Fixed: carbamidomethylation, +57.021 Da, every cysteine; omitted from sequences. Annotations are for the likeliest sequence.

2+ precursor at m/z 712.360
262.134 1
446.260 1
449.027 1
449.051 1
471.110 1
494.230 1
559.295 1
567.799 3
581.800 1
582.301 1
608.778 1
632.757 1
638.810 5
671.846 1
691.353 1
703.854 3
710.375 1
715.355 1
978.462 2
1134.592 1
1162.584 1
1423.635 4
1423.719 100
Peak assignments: 446.260 is y4; 710.375 is y6; 978.462 is b8; 1162.584 is b10; 581.800 is b10(2+); 582.301 is b5-NH3; 1134.592 is a10; 703.854 is precursor-NH3(2+); 1423.719 is precursor
Match: RANEKDYTAIDK
ID confidence: 90%
Next best: -
Theoretical neutral mass: 1422.7103 Da; Backbone bonds with an ion: 3 of 11; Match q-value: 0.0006; Neutral mass: 1422.705 Da

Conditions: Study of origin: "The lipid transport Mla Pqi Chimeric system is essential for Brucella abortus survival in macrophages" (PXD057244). Organism of origin: Brucella abortus. Sample details: material: cell lysate; extract: Strep-tag affinity pull-down of MpcA (MagStrep XT beads). Protease: trypsin. The experiment used timsTOF Pro as its mass spectrometer.